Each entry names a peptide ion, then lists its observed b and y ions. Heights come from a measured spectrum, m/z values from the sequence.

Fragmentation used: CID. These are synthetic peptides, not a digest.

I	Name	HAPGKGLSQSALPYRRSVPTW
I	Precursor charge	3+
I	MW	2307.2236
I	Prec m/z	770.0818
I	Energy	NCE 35
Mass	height %	assignment
306.145	1	y2
306.156	1	b3
363.178	1	b4
373.203	1	y6++
403.198	1	y3
491.272	1	b5
517.773	1	b11++
548.294	1	b6
574.315	1	b12++
581.312	1	y9++
661.378	1	b7
673.372	1	y11++
704.373	1	b14++
716.888	1	y12++
745.399	1	y6
780.918	1	y13++
782.423	1	b15++
824.434	1	y14++
876.469	1	b9
880.976	1	y15++
909.487	4	y16++
953.524	1	b18++
973.534	1	y17++
1002.045	3	y18++
1002.050	3	b19++
1034.538	1	b11
1050.571	100	y19++
1086.090	3	y20++
1161.616	1	y9

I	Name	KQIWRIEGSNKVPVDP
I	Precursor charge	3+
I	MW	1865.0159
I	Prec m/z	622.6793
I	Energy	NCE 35
Mass	height %	assignment
231.098	9	y2
257.161	1	b2
330.166	1	y3
370.245	1	b3
413.258	1	b6++
427.219	17	y4
428.232	3	y8++
477.780	6	b7++
506.290	3	b8++
521.264	12	y10++
526.287	4	y5
549.806	8	b9++
556.324	7	b4
577.806	8	y11++
606.828	10	b10++
654.382	3	y6
655.857	2	y12++
670.875	13	b11++
712.425	10	b5
720.410	31	b12++
768.425	1	y7
768.936	6	b13++
805.438	26	y14++
818.470	37	b14++
825.509	3	b6
855.457	2	y8
869.468	59	y15++
875.984	100	b15++
912.479	5	y9
954.552	3	b7
1011.573	1	b8
1041.521	2	y10
1098.605	2	b9
1154.605	1	y11
1212.648	1	b10
1310.706	1	y12
1340.743	1	b11
1439.812	1	b12

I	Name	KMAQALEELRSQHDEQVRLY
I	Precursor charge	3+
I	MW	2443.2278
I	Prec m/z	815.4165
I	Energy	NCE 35
Mass	height %	assignment
260.143	1	b2
265.641	1	b5++
295.165	1	y2
322.183	4	b6++
331.180	2	b3
339.700	1	y5++
404.222	1	y6++
451.226	1	b8++
451.266	1	y3
459.238	1	b4
507.768	1	b9++
530.265	4	y8++
530.276	4	b5
550.335	2	y4
585.819	3	b10++
594.294	2	y9++
629.335	3	b11++
643.360	6	b6
678.393	6	y5
693.364	5	b12++
715.860	16	y11++
761.893	7	b13++
772.402	69	b7
772.402	69	y12++
807.436	34	y6
819.407	1	b14++
836.924	17	y13++
883.928	7	b15++
901.445	32	b8
901.445	32	y14++
922.463	5	y7
957.987	38	y15++
993.506	45	y16++
997.492	2	b17++
1014.529	2	b9
1057.535	18	y17++
1059.522	4	y8
1075.542	4	b18++
1093.053	100	y18++
1132.084	3	b19++
1158.574	72	y19++
1170.630	1	b10
1187.580	2	y9
1257.662	1	b11
1274.612	3	y10
1385.721	1	b12

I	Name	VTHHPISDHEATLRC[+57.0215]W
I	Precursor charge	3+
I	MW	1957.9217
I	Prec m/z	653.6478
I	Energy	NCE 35
Mass	height %	assignment
201.123	1	b2
205.097	12	y1
238.124	1	b4++
338.182	14	b3
343.193	3	b6++
365.128	7	y2
368.184	5	y5++
444.222	6	b8++
468.224	8	y7++
475.241	24	b4
512.752	39	b9++
521.229	19	y3
536.753	55	y8++
572.294	8	b5
577.273	73	b10++
594.267	11	y9++
612.791	36	b11++
634.313	25	y4
637.783	19	y10++
663.315	2	b12++
685.378	4	b6
719.857	7	b13++
735.361	60	y5
742.851	94	y12++
797.908	14	b14++
806.398	69	y6
811.381	100	y13++
877.923	82	b15++
879.910	34	y14++
887.437	21	b8
930.434	6	y15++
935.440	35	y7
1024.496	3	b9
1072.499	12	y8
1187.526	1	y9
1274.558	1	y10
1387.642	1	y11
1484.695	1	y12

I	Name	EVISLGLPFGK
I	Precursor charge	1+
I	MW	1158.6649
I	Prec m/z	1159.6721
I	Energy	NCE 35
Mass	height %	assignment
342.202	1	b3
351.203	4	y3
429.234	1	b4
448.255	100	y4
542.318	1	b5
561.340	9	y5
599.340	10	b6
618.361	27	y6
712.424	8	b7
731.445	11	y7
809.477	1	b8
818.477	29	y8
931.561	14	y9
956.545	1	b9
1013.567	2	b10
1030.630	4	y10

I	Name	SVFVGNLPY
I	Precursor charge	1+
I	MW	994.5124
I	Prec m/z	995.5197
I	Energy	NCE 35
Mass	height %	assignment
279.134	1	y2
334.176	1	b3
392.218	2	y3
433.245	1	b4
490.266	2	b5
506.261	1	y4
563.282	3	y5
604.309	4	b6
662.351	23	y6
717.393	100	b7
809.419	10	y7
814.446	3	b8

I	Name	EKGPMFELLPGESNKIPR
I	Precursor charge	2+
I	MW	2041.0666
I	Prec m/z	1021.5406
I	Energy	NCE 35
Mass	height %	assignment
315.166	1	b3
385.256	2	y3
412.219	1	b4
499.275	1	y9++
513.351	1	y4
523.273	1	b9++
543.260	1	b5
555.817	1	y10++
600.310	1	b11++
612.359	1	y11++
627.394	2	y5
690.328	2	b6
708.347	1	b13++
714.426	11	y6
750.414	1	y13++
765.369	1	b14++
815.935	1	y14++
819.371	2	b7
829.416	1	b15++
843.468	2	y7
864.461	8	y15++
885.958	1	b16++
892.972	31	y16++
900.490	6	y8
932.455	4	b8
934.485	1	b17++
957.019	13	y17++
997.543	100	y9
1045.539	12	b9
1110.627	25	y10
1142.591	1	b10
1199.613	1	b11
1223.711	17	y11
1328.656	2	b12
1352.753	11	y12
1415.688	1	b13
1499.822	5	y13
1529.730	1	b14
1630.862	1	y14
1657.825	1	b15
1727.915	1	y15
1770.909	3	b16
1784.936	1	y16
1867.962	1	b17

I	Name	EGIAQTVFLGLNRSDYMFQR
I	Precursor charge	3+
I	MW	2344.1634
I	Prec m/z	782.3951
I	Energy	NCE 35
Mass	height %	assignment
225.627	1	y3++
291.147	1	y4++
300.155	2	b3
303.178	1	y2
371.193	2	b4
430.192	1	y6++
450.246	2	y3
499.251	2	b5
551.759	3	y8++
581.286	3	y4
600.299	2	b6
608.780	13	y9++
665.322	9	y10++
693.833	38	y11++
699.367	4	b7
700.388	5	b13++
744.350	11	y5
750.375	16	y12++
801.418	2	b15++
823.909	76	y13++
846.436	3	b8
859.377	2	y6
873.443	42	y14++
882.949	2	b16++
923.967	100	y15++
946.409	4	y7
948.470	2	b17++
959.520	4	b9
987.996	46	y16++
1016.541	3	b10
1023.515	58	y17++
1080.057	3	y18++
1086.033	3	b19++
1102.510	1	y8
1108.568	1	y19++
1129.625	1	b11
1216.553	1	y9
1243.668	1	b12
1329.637	1	y10
1399.769	1	b13
1486.801	1	b14
1499.742	1	y12

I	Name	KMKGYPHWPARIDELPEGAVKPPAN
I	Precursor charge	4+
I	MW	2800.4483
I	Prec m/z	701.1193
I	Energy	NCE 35
Mass	height %	assignment
194.622	1	b3++
204.098	1	y2
223.133	1	b4++
260.143	1	b2
263.653	1	y5++
281.483	1	b7+++
301.151	1	y3
313.187	1	y6++
343.509	1	b8+++
353.191	1	b6++
375.860	1	b9+++
377.216	1	y8++
388.238	1	b3
398.203	13	y4
421.721	3	b7++
441.738	1	y9++
445.259	1	b4
451.573	1	b11+++
490.264	41	y10++
514.760	17	b8++
526.298	11	y5
527.610	5	b13+++
535.958	2	y15+++
546.806	1	y11++
559.637	3	y16+++
563.287	1	b9++
570.624	4	b14+++
608.319	13	b15+++
608.323	13	b5
611.327	1	y12++
625.367	15	y6
640.670	12	b16+++
654.014	3	y18+++
668.841	8	y13++
676.856	2	b11++
683.684	31	b17+++
696.404	1	y7
705.375	1	b6
725.383	1	y14++
726.370	10	b19+++
733.398	1	b12++
753.425	20	y8
759.393	5	b20+++
786.406	1	y21+++
790.911	2	b13++
802.091	2	b21+++
803.433	4	y15++
805.413	2	y22+++
834.442	2	b22+++
838.952	6	y16++
842.434	6	b7
848.112	8	y23+++
855.433	8	b14++
866.793	1	b23+++
882.468	9	y9
887.478	39	y17++
890.472	20	b24+++
891.792	16	y24+++
911.975	100	b15++
960.501	2	b16++
979.521	9	y10
980.518	8	y18++
1025.022	8	b17++
1028.513	1	b8
1053.533	5	b18++
1089.052	6	b19++
1092.605	1	y11
1097.574	1	y20++
1125.566	1	b9
1138.586	5	b20++
1179.105	1	y21++
1196.603	1	b10
1202.633	1	b21++
1207.616	1	y22++
1221.647	1	y12
1271.664	1	y23++
1336.674	1	y13
1449.758	1	y14

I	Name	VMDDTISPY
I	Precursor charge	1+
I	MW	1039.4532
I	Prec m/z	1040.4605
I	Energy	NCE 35
Mass	height %	assignment
346.143	2	b3
366.166	9	y3
461.170	9	b4
479.250	1	y4
562.218	9	b5
580.298	6	y5
675.302	60	b6
695.325	2	y6
762.334	68	b7
810.352	2	y7
859.387	100	b8
941.392	2	y8

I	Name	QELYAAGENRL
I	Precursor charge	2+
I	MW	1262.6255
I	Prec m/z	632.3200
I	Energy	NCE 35
Mass	height %	assignment
258.108	7	b2
288.203	2	y2
330.177	1	y6++
365.696	1	y7++
371.193	10	b3
402.246	12	y3
447.227	5	y8++
503.769	4	y9++
531.289	7	y4
534.256	6	b4
566.773	15	b10++
568.291	1	y10++
588.310	100	y5
605.293	6	b5
659.347	62	y6
676.330	6	b6
730.384	47	y7
733.352	1	b7
862.394	2	b8
893.448	25	y8
976.437	1	b9
1006.532	14	y9
1132.538	1	b10
1135.574	1	y10

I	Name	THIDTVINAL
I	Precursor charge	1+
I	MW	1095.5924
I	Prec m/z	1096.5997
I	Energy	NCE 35
Mass	height %	assignment
317.182	1	y3
352.198	2	b3
430.266	1	y4
467.225	5	b4
568.273	5	b5
630.382	1	y6
667.341	34	b6
745.409	1	y7
780.425	39	b7
858.493	3	y8
894.468	28	b8
965.505	100	b9
995.552	1	y9